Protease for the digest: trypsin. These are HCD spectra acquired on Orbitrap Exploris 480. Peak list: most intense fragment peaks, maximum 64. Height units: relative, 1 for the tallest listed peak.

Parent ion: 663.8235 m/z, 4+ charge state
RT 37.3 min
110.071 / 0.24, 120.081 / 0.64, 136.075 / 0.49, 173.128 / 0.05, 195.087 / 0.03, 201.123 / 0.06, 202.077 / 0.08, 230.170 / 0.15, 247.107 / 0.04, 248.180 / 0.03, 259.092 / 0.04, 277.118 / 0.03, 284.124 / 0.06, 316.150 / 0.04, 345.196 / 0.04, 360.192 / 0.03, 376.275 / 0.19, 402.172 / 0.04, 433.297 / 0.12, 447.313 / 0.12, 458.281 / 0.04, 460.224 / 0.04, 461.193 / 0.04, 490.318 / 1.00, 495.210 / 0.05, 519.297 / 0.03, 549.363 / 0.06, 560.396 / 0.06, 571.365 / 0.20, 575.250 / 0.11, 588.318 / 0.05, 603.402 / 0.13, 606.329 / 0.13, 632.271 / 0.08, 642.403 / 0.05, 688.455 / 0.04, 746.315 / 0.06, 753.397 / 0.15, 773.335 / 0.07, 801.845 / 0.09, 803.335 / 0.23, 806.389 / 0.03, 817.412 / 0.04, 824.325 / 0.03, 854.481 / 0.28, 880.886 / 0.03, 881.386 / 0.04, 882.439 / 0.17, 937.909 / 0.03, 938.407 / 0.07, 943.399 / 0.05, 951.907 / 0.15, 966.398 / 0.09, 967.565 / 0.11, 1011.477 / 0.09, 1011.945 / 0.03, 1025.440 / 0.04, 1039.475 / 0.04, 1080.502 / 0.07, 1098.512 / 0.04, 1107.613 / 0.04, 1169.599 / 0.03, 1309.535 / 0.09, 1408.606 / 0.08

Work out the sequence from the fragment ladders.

Precursor record: m/z 663.8235 | charge 4+ | neutral mass 2651.265 Da.

Reading from the C-terminal end, the y series starts at water plus a proton (19.018):
y1 376.275: +357.257 = K(+229.16)
y2 433.297: +57.022 = G
y3 490.318: +57.021 = G
y4 603.402: +113.084 = L/I
y 1107.613: +504.211 = residues left unassigned
From the end of the y ladder to the whole peptide (MH+): 1544.66 = residues left unassigned

b series read N-terminus first; origin at a proton (1.007):
b1 345.196: +344.189 = D with the terminal +229.16
b2 460.224: +115.028 = D
b3 575.250: +115.026 = D
b4 632.271: +57.021 = G
b5 746.315: +114.044 = N
b6 803.335: +57.020 = G
b7 966.398: +163.063 = Y
b 1309.535: +343.137 = residues left unassigned
b 1408.606: +99.071 = V

b 1408.606 plus y 1107.613 differs from the neutral mass plus two protons by 137.06 = H

So far the sequence reads [TMT6plex]-DDDGNGY[gap 343.137]VH[gap 504.211]LGGK[TMT6plex], with masses in place of the unread parts. L stands for leucine or isoleucine, which have the same mass.

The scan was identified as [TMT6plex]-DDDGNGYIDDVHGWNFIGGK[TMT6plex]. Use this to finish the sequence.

Gap 343.137 -> IDD (343.138)
Gap 504.211 -> GWNF (504.212)
Total: 2651.266 Da calculated, 2651.265 Da from the precursor.

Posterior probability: 90%
Next best: [TMT6plex]-DDDGNGYVDDIHGWNFIGGK[TMT6plex] [5%]
Identified fragments, assuming the first: 376.275 = y(1) | 433.297 = y(2) | 490.318 = y(3) | 603.402 = y(4) | 1107.613 = y(8) | 345.196 = b(1) | 460.224 = b(2) | 575.250 = b(3) | 632.271 = b(4) | 746.315 = b(5) | 803.335 = b(6) | 966.398 = b(7) | 1309.535 = b(10) | 1408.606 = b(11) | 773.335 = b(12)++ | 801.845 = b(13)++ | 951.907 = b(15)++ | 1025.440 = b(16)++ | 943.399 = b(15)-NH3++ | 938.407 = a(7) | 195.087 = internal HG | 495.210 = internal HGWN | 110.071 = Imm-H | 120.081 = Imm-F | 136.075 = Imm-Y | 230.170 = cleaved tag